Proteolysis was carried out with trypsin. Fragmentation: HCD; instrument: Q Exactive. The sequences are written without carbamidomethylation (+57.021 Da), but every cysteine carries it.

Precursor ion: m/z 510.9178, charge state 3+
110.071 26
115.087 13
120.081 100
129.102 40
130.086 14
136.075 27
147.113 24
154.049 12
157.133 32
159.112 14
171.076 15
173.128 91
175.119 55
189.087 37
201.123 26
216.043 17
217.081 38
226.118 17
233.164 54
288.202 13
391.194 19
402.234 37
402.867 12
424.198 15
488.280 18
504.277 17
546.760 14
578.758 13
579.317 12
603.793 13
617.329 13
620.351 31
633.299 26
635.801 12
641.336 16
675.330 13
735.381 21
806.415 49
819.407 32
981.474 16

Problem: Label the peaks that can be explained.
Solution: {"y1 +R": 175.119, "y3 +SE": 391.194, "y4 +L": 504.277, "y5 +H": 641.336, "y10++": 635.801, "y10+++": 424.198, "y8-CH4SO": 981.474, "y9-NH3++": 578.758, "y10-CH4SO++": 603.793, "a2": 233.164, "imm. H": 110.071, "imm. F": 120.081}

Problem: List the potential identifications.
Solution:
  FLPQM[+15.9949]EQHLSER, 0.99